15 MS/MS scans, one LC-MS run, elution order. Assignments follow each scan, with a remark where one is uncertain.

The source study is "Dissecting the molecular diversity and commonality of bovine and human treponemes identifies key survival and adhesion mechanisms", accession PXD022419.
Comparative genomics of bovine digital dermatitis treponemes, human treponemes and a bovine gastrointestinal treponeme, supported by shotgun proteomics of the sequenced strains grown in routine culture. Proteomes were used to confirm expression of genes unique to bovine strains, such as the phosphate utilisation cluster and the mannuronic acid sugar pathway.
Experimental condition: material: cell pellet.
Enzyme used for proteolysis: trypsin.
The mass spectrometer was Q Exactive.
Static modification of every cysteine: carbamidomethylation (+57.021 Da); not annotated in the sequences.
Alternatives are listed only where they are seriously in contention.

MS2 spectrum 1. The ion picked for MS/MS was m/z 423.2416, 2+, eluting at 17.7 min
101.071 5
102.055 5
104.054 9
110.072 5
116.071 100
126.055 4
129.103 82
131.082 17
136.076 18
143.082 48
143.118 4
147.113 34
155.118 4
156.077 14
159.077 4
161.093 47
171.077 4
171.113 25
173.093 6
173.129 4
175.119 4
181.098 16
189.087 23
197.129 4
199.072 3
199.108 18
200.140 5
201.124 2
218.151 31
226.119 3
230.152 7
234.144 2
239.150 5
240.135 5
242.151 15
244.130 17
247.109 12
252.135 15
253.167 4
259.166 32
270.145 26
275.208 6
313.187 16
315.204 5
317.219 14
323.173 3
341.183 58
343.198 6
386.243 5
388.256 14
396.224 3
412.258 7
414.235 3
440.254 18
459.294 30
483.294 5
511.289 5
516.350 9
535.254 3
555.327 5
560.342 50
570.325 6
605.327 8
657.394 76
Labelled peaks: 147.11 = y1 +K, 218.15 = y2 +A, 317.22 = y3 +V, 388.26 = y4 +A, 459.29 = y5 +A, 230.15 = y5²⁺, 560.34 = y6 +T, 657.39 = y7 +P, 189.09 = b2 +ST, 129.10 = y1-H2O, 200.14 = y2-H2O, 201.12 = y2-NH3, 171.08 = b2-H2O, 161.09 = a2, 414.24 = precursor-H2O²⁺, 226.12 = TAA-H2O internal, 242.15 = AAV internal, 244.13 = TAA internal, 252.14 = PTA-H2O internal, 270.15 = PTA internal, 313.19 = AAVA internal, 341.18 = PTAA internal, 343.20 = TAAV internal, 440.25 = PTAAV internal, 511.29 = PTAAVA internal
Peptide matches:
1. STPTAAVAK (near certain)
Molecular formula: C36H64N10O13 | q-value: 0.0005 | Source protein: Pyruvate:ferredoxin (Flavodoxin) oxidoreductase (nifJ, A0AAE6IUL6) | Residues whose order the peaks leave open: S1-T2

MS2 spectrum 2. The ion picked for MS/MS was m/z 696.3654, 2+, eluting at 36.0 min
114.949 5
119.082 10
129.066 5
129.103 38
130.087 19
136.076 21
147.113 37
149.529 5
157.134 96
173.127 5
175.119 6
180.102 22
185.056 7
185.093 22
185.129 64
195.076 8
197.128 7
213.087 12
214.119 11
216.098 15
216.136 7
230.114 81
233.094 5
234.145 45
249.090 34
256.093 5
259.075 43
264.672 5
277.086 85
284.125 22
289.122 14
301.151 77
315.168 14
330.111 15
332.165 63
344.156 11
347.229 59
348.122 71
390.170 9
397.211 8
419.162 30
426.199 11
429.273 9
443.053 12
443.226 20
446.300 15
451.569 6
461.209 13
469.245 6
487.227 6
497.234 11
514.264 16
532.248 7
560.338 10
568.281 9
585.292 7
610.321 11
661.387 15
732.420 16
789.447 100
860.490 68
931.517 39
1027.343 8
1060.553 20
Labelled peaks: 147.11 = y1 +K, 234.15 = y2 +S, 347.23 = y3 +L, 446.30 = y4 +V, 560.34 = y5 +N, 661.39 = y6 +T, 732.42 = y7 +A, 789.45 = y8 +G, 860.49 = y9 +A, 931.52 = y10 +A, 1060.55 = y11 +E, 185.13 = b2 +AI, 332.17 = b3 +M[+15.9949], 461.21 = b4 +E, 532.25 = b5 +A, 129.10 = y1-H2O, 130.09 = y1-NH3, 216.14 = y2-H2O, 429.27 = y4-NH3, 397.21 = b4-CH4SO, 157.13 = a2, 129.07 = AG internal, 214.12 = NV internal, 216.10 = TN internal, 230.11 = GAT internal, 249.09 = M[+15.9949]E-CO internal, 259.08 = M[+15.9949]E-H2O internal, 277.09 = M[+15.9949]E internal, 301.15 = AGAT internal, 315.17 = TNV internal, 330.11 = M[+15.9949]EA-H2O internal, 344.16 = GATN internal, 348.12 = M[+15.9949]EA internal, 390.17 = IM[+15.9949]E internal, 419.16 = M[+15.9949]EAA internal
Peptide matches:
1. AIM[+15.9949]EAAGATNVLSK (near certain)
Molecular formula: C58H102N16O21S | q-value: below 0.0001 | Source protein: Small ribosomal subunit protein uS5 (rpsE, A0AAE6M9H1) | Residues whose order the peaks leave open: A1-I2

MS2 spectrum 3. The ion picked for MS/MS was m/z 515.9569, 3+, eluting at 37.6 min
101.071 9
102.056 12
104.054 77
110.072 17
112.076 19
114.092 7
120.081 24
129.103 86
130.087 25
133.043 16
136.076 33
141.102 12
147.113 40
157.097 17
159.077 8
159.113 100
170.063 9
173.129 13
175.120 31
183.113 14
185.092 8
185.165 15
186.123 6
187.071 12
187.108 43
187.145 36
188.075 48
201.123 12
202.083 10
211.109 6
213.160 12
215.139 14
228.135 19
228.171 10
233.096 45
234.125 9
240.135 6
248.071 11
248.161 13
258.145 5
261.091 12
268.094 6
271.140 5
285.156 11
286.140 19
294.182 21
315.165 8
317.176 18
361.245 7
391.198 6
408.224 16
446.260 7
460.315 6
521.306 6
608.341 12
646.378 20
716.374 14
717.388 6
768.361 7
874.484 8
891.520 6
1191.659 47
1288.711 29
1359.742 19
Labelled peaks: 175.12 = y1 +R, 891.52 = y8, 446.26 = y8²⁺, 1191.66 = y11 +SNV, 1288.71 = y12 +P, 1359.74 = y13 +A, 187.11 = b2 +SV, 258.15 = b3 +A, 874.48 = y8-NH3, 240.14 = b3-H2O, 159.11 = a2, 271.14 = NVG internal, 391.20 = AGYV internal, 136.08 = Imm-Y
Peptide matches:
1. SVAPSNVGAGYVLRR (very likely)
Molecular formula: C67H112N22O20 | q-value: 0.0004 | Source protein: Alanine--tRNA ligase (alaS, A0A0B7GYM9) | Residues whose order the peaks leave open: S1-V2, S5-V7, G8-R14
Looks chimeric with: INGVGEVLTK [z=2] - 147.11 = y1, 228.14 = b2, 248.16 = y2, 285.16 = b3, 361.25 = y3, 460.32 = y4, 646.38 = y6

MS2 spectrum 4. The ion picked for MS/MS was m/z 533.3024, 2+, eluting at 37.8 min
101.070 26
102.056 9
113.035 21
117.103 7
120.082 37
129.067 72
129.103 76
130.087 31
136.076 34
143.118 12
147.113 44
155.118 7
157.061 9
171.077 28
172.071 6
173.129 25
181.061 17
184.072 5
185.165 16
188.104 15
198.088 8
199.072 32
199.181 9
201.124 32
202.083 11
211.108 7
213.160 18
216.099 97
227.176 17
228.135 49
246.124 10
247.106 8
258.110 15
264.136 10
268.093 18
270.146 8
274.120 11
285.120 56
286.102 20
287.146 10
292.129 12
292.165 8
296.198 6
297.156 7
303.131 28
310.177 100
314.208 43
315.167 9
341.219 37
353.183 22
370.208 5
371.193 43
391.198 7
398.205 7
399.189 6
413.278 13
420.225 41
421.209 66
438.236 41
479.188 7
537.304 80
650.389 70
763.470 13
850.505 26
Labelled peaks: 147.11 = y1 +K, 310.18 = y2 +Y, 438.24 = y3 +Q, 537.30 = y4 +V, 650.39 = y5 +I, 763.47 = y6 +L, 850.51 = y7 +S, 216.10 = b2 +TN, 303.13 = b3 +S, 129.10 = y1-H2O, 130.09 = y1-NH3, 292.17 = y2-H2O, 420.23 = y3-H2O, 421.21 = y3-NH3, 198.09 = b2-H2O, 199.07 = b2-NH3, 285.12 = b3-H2O, 286.10 = b3-NH3, 398.21 = b4-H2O, 399.19 = b4-NH3, 188.10 = a2, 173.13 = SL-CO internal, 184.07 = NS-H2O internal, 185.17 = IV-CO internal, 199.18 = LI-CO internal, 201.12 = SL internal, 202.08 = NS internal, 213.16 = IV internal, 227.18 = LI internal, 228.14 = VQ internal, 264.14 = QY-CO internal, 292.13 = QY internal, 296.20 = SLI-H2O internal, 297.16 = NSL-H2O internal, 314.21 = SLI internal, 315.17 = NSL internal, 341.22 = IVQ internal, 391.20 = VQY internal, 413.28 = SLIV internal, 101.07 = Imm-Q, 136.08 = Imm-Y
Peptide matches:
1. TNSLIVQYK (near certain)
Molecular formula: C48H80N12O15 | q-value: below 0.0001 | Residues whose order the peaks leave open: T1-N2

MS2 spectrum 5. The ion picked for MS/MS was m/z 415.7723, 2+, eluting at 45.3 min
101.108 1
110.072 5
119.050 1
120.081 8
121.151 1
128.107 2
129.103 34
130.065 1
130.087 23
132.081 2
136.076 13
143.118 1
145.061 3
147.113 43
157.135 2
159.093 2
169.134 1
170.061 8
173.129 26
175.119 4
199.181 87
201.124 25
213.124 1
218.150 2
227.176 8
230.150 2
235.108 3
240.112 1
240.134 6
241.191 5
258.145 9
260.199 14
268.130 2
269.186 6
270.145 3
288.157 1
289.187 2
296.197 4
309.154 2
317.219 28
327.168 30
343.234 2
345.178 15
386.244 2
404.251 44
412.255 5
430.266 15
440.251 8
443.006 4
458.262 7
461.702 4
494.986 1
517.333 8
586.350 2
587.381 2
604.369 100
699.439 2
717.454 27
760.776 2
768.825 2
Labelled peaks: 147.11 = y1 +K, 260.20 = y2 +L, 317.22 = y3 +G, 404.25 = y4 +S, 517.33 = y5 +L, 604.37 = y6 +S, 717.45 = y7 +I, 227.18 = b2 +II, 129.10 = y1-H2O, 130.09 = y1-NH3, 386.24 = y4-H2O, 699.44 = y7-H2O, 296.20 = b3-H2O, 199.18 = a2, 145.06 = SG internal, 173.13 = IS-CO internal, 201.12 = IS internal, 240.13 = LSG-H2O internal, 258.15 = LSG internal, 270.15 = SLS-H2O internal, 288.16 = SLS internal, 345.18 = SLSG internal, 101.11 = Imm-K
Peptide matches:
1. IISLSGLK (near certain)
Molecular formula: C38H71N9O11 | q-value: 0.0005 | Source protein: DUF4912 domain-containing protein (FUT82_06125, A0A0B7GQR7) | Residues whose order the peaks leave open: none

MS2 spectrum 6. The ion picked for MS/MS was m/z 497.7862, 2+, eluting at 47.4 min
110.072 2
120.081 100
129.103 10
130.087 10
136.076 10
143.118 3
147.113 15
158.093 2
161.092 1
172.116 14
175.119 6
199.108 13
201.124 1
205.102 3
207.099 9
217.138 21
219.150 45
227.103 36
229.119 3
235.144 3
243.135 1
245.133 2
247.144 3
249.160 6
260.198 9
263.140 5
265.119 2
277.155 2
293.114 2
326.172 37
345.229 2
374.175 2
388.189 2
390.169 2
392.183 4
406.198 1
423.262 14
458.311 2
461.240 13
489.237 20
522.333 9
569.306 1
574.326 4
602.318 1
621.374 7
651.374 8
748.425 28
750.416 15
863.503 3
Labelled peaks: 147.11 = y1 +K, 260.20 = y2 +I, 423.26 = y3 +Y, 522.33 = y4 +V, 651.37 = y5 +E, 748.43 = y6 +P, 247.14 = b2 +FV, 129.10 = y1-H2O, 130.09 = y1-NH3, 219.15 = a2, 199.11 = PE-CO internal, 201.12 = EV-CO internal, 227.10 = PE internal, 229.12 = EV internal, 235.14 = VY-CO internal, 249.16 = YI-CO internal, 263.14 = VY internal, 277.16 = YI internal, 326.17 = VPE internal, 392.18 = EVY internal, 489.24 = PEVY internal, 602.32 = PEVYI internal, 120.08 = Imm-F, 136.08 = Imm-Y
Peptide matches:
1. FVPEVYIK (near certain)
Molecular formula: C50H75N9O12 | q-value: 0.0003 | Source protein: Beta-galactosidase (lacZ, A0A0B7GXG2) | Residues whose order the peaks leave open: F1-V2
Looks chimeric with: MIEYLAVR [z=2] - 175.12 = y1, 245.13 = b2, 345.23 = y3, 374.18 = b3, 458.31 = y4, 621.37 = y5, 750.42 = y6, 863.50 = y7

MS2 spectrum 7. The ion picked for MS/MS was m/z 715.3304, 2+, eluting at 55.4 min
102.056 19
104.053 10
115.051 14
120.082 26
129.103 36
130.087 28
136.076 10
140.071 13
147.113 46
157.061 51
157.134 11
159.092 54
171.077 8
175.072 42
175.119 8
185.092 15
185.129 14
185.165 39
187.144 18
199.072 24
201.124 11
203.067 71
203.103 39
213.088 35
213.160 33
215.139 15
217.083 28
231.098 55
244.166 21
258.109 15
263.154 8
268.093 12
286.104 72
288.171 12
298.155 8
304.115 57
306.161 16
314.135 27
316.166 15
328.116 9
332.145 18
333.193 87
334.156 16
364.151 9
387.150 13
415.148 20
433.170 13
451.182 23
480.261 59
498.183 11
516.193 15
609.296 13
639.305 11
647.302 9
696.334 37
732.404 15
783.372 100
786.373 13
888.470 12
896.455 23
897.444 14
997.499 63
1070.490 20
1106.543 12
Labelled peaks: 147.11 = y1 +K, 333.19 = y2 +W, 480.26 = y3 +F, 696.33 = y5 +SE, 783.37 = y6 +S, 896.46 = y7 +L, 997.50 = y8 +T, 203.07 = b2 +SD, 304.12 = b3 +T, 129.10 = y1-H2O, 130.09 = y1-NH3, 316.17 = y2-NH3, 286.10 = b3-H2O, 415.15 = b4-H2O, 516.19 = b5-H2O, 175.07 = a2, 187.14 = TL-CO internal, 199.07 = DT-H2O internal, 201.12 = LS internal, 203.10 = TE-CO internal, 213.09 = TE-H2O internal, 215.14 = TL internal, 217.08 = DT internal, 231.10 = TE internal, 306.16 = FW-CO internal, 314.14 = TET-H2O internal, 332.15 = TET internal, 334.16 = FW internal, 364.15 = SEF internal, 451.18 = SSEF internal, 102.06 = Imm-E, 120.08 = Imm-F, 159.09 = Imm-W
Peptide matches:
1. SDTETLSSEFWK (near certain)
Molecular formula: C63H92N14O24 | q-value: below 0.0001 | Residues whose order the peaks leave open: S1-D2, S8-E9

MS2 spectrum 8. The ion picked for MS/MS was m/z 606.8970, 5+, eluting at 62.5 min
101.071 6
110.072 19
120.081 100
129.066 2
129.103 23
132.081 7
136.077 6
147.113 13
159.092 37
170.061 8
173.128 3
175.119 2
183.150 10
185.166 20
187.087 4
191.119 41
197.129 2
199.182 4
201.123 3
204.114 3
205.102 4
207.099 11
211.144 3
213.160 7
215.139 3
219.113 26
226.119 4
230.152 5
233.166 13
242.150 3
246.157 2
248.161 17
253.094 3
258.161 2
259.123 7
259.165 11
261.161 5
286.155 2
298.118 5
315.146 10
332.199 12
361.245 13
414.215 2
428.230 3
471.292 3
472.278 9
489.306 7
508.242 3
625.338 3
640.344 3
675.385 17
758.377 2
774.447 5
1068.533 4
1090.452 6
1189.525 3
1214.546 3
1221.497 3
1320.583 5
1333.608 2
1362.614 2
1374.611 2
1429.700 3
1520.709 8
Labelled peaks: 175.12 = y1 +R, 625.34 = y5, 1068.53 = y10, 1214.55 = b10, 242.15 = LGA internal, 101.07 = Imm-Q, 110.07 = Imm-H, 120.08 = Imm-F
Peptide matches:
1. HSDNKIDFQEFMIM[+15.9949]PLGADSIHEAIR (long shot)
2. HSDNKIDFQEFM[+15.9949]IMPLGADSIHEAIR (long shot)
Looks chimeric with: AFIVTDKYLHDCGMVWQLTK [z=4] - 147.11 = y1, 219.11 = b2, 248.16 = y2, 332.20 = b3, 361.25 = y3, 489.31 = y4, 675.39 = y5, 774.45 = y6

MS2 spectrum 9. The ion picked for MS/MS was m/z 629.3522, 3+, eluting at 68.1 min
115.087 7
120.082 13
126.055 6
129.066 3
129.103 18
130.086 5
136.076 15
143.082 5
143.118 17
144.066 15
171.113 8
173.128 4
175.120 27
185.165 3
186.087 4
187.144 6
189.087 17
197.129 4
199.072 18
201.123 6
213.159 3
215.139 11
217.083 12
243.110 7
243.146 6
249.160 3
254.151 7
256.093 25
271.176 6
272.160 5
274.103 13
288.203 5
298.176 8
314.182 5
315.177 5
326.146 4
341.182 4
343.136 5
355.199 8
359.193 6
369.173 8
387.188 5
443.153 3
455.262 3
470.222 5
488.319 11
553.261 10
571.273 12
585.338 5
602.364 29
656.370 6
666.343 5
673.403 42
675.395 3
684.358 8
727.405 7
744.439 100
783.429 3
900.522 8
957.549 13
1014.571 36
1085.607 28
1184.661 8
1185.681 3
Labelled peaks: 175.12 = y1 +R, 288.20 = y2 +L, 488.32 = y4 +SL, 602.36 = y5 +N, 673.40 = y6 +A, 744.44 = y7 +A, 900.52 = y9 +GV, 957.55 = y10 +G, 1014.57 = y11 +G, 1085.61 = y12 +A, 217.08 = b2 +DT, 274.10 = b3 +G, 387.19 = b4 +L, 271.18 = y2-NH3, 585.34 = y5-NH3, 656.37 = y6-NH3, 727.41 = y7-NH3, 199.07 = b2-H2O, 256.09 = b3-H2O, 369.17 = b4-H2O, 470.22 = b5-H2O, 571.27 = b6-H2O, 684.36 = b7-H2O, 783.43 = b8-H2O, 189.09 = a2, 359.19 = a4, 115.09 = AA-CO internal, 129.07 = AG internal, 143.08 = AA internal, 143.12 = GL-CO internal, 171.11 = GL internal, 173.13 = SL-CO internal, 185.17 = IV-CO internal, 186.09 = AN internal, 187.14 = LT-CO internal, 197.13 = LT-H2O internal, 201.12 = SL internal, 213.16 = IV internal, 215.14 = LT internal, 243.11 = AGGG internal, 254.15 = TGL-H2O internal, 272.16 = TGL internal
Peptide matches:
1. DTGLTTIVAGGGVAANSLLR (near certain)
Molecular formula: C80H140N24O28 | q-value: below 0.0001 | Source protein: tRNA N6-adenosine threonylcarbamoyltransferase (tsaD, A0A0B7GW34) | Residues whose order the peaks leave open: D1-T2, T5-V8, G12-V13, S17-L18

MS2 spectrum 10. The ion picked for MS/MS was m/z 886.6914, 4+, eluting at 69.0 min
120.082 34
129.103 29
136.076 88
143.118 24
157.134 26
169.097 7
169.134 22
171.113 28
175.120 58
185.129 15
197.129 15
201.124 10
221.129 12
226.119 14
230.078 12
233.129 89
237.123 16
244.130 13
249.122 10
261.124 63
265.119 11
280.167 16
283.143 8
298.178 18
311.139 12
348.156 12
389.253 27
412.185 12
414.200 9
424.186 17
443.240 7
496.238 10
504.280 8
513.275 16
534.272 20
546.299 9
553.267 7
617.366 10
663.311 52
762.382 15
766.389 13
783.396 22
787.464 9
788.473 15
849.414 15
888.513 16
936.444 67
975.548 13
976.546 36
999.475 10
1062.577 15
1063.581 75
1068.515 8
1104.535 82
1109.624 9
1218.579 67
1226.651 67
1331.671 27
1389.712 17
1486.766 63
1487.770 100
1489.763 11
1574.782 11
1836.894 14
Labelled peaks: 175.12 = y1 +R, 534.27 = y4 +MID, 663.31 = y5 +E, 762.38 = y6 +V, 849.41 = y7 +S, 936.44 = y8 +S, 1104.54 = y10 +PA, 1218.58 = y11 +N, 1331.67 = y12 +I, 1574.78 = y14 +DK, 1836.89 = y16 +YV, 185.13 = b2 +AI, 414.20 = b4 +DN, 783.40 = b8, 999.48 = b10 +SE, 496.24 = b5-NH3, 553.27 = b6-NH3, 157.13 = a2, 169.10 = PA internal, 169.13 = PV-CO internal, 197.13 = PV internal, 201.12 = VT internal, 221.13 = TF-CO internal, 230.08 = DN internal, 237.12 = TY-CO internal, 244.13 = DK internal, 249.12 = TF internal, 265.12 = TY internal, 280.17 = PVT-H2O internal, 283.14 = FY-CO internal, 298.18 = PVT internal, 311.14 = FY internal, 412.19 = YTF internal, 120.08 = Imm-F, 136.08 = Imm-Y
Peptide matches:
1. AIDNVGNVSEPVTYTFYVDKINPASSVEMIDR (near certain)
Molecular formula: C156H243N39O53S | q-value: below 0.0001 | Source protein: Ig-like domain-containing protein (TPHV1_120073, A0A0B7GQT3) | Residues whose order the peaks leave open: A1-I2, D3-N4, V5-V8, S9-E10, P11-F16, Y17-V18, D19-K20, P23-A24, M29-D31

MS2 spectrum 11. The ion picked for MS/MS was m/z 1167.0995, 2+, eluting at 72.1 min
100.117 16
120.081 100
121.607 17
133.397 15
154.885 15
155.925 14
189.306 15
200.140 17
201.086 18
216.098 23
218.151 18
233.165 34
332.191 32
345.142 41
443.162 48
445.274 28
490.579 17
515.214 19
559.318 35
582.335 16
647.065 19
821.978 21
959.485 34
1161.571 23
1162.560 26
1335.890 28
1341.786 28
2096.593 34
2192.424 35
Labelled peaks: 218.15 = y2 +AK, 332.19 = y3 +N, 445.27 = y4 +I, 559.32 = y5 +N, 959.49 = y9, 1161.57 = y11 +AM, 200.14 = y2-H2O, 233.17 = a2, 216.10 = SGA internal, 345.14 = SGAE internal, 120.08 = Imm-F
Peptide matches:
1. FISGAELNNLIAMGDVENINAK (very likely)
Molecular formula: C101H165N27O34S | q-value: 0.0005 | Source protein: Major capsid protein E (FUT82_00560, A0A0B7GZV8) | Residues whose order the peaks leave open: F1-I11, A12-M13, G14-E17, A21-K22

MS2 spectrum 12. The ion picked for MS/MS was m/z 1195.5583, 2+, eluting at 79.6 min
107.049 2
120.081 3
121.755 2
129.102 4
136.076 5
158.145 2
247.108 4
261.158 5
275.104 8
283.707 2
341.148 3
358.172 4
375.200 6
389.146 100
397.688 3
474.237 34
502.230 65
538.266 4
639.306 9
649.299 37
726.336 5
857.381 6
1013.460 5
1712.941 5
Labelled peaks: 261.16 = y2 +NK, 375.20 = y3 +N, 538.27 = y4 +Y, 639.31 = y5 +T, 726.34 = y6 +S, 857.38 = y7 +M, 1013.46 = y9 +GV, 275.10 = b2 +[-17.0265]-QY, 389.15 = b3 +N, 502.23 = b4 +L, 649.30 = b5 +F, 129.10 = y1-H2O, 358.17 = y3-NH3, 247.11 = a2, 474.24 = a4, 120.08 = Imm-F, 136.08 = Imm-Y
Peptide matches:
1. [-17.0265]-QYNLFVVEDSAQGVMSTYNNK (near certain)
Molecular formula: C105H156N26O36S | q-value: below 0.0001 | Source protein: dTDP-4-amino-4,6-dideoxygalactose transaminase (rffA, A0AAE6ITN6) | Residues whose order the peaks leave open: Q1-Y2, V6-Q12, G13-V14, N20-K21

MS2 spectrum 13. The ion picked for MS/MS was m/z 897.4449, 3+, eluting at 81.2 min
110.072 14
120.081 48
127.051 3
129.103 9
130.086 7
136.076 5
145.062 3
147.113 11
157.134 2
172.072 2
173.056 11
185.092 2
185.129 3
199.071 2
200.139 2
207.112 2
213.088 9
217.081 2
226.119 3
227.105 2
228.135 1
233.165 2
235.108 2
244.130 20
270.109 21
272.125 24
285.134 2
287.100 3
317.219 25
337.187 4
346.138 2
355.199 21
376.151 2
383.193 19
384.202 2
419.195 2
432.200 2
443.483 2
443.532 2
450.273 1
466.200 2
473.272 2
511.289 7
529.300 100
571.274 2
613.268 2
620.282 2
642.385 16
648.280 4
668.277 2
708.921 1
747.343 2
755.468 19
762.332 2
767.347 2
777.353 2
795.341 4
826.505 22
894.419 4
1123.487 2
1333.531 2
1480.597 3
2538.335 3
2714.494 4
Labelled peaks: 147.11 = y1 +K, 317.22 = y3 +GI, 529.30 = y5 +PD, 642.39 = y6 +I, 755.47 = y7 +L, 826.51 = y8 +A, 173.06 = b2 +DG, 272.13 = b3 +V, 419.20 = b4 +F, 129.10 = y1-H2O, 130.09 = y1-NH3, 511.29 = y5-H2O, 145.06 = a2, 244.13 = a3, 157.13 = LA-CO internal, 172.07 = GN internal, 185.09 = PD-CO internal, 185.13 = LA internal, 199.07 = SE-H2O internal, 200.14 = NL-CO internal, 207.11 = FS-CO internal, 213.09 = PD internal, 217.08 = SE internal, 228.14 = NL internal, 235.11 = FS internal, 270.11 = PDG internal, 285.13 = FH internal, 287.10 = DGN internal, 383.19 = IPDG internal, 384.20 = FHV internal, 110.07 = Imm-H, 120.08 = Imm-F
Peptide matches:
1. DGVFSEFFHVNDADGNLALIPDGIK (very likely)
Molecular formula: C122H180N30O39 | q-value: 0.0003 | Source protein: NAD(P)-dependent alcohol dehydrogenase (adh, A0A0B7H1Q9) | Residues whose order the peaks leave open: D1-G2, S5-L17, P21-D22, G23-I24

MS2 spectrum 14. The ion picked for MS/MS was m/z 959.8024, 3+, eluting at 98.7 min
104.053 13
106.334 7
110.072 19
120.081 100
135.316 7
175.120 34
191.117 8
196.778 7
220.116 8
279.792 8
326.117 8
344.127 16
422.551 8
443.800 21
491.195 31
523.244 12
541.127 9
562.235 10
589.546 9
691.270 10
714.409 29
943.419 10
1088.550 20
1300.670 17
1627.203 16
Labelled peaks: 175.12 = y1 +R, 714.41 = y6, 1088.55 = y10, 344.13 = b3 +[-17.0265]-QTM, 491.20 = b4 +F, 562.24 = b5 +A, 691.27 = b6 +E, 326.12 = b3-H2O, 104.05 = Imm-M, 110.07 = Imm-H, 120.08 = Imm-F
Peptide matches:
1. [-17.0265]-QTMFAEFEMITHQLVESGTPLTLDR (very likely)
Molecular formula: C127H197N31O41S2 | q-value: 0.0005 | Source protein: Oligopeptidase F (pepF, A0A0B7GXV6) | Residues whose order the peaks leave open: Q1-M3, F7-V15, E16-T19, P20-D24

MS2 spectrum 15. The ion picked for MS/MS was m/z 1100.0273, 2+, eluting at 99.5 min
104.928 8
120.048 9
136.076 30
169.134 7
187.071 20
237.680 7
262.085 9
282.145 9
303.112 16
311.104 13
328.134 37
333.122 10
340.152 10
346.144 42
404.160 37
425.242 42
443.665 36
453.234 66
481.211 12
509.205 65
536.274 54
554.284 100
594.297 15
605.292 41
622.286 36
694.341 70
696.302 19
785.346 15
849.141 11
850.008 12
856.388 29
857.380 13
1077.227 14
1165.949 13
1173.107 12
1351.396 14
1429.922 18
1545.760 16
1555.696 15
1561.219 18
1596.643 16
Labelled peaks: 340.15 = b3 +[-17.0265]-QDL, 453.23 = b4 +I, 554.28 = b5 +T, 785.35 = b7 +CA, 856.39 = b8 +A, 187.07 = y2-H2O, 536.27 = b5-H2O, 696.30 = b6-H2O, 425.24 = a4, 303.11 = CAA internal, 328.13 = PTM[+15.9949]-H2O internal, 333.12 = TCA internal, 346.14 = PTM[+15.9949] internal, 404.16 = TCAA internal, 509.21 = PTM[+15.9949]Y internal, 136.08 = Imm-Y
Peptide matches:
1. [-17.0265]-QDLITCAAVYAALPTM[+15.9949]YIEG (very likely)
Molecular formula: C98H151N21O32S2 | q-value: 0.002 | Source protein: Putative peptidase (ygeY, A0A0B7GUD4) | Residues whose order the peaks leave open: Q1-L3, C6-A7, V9-G20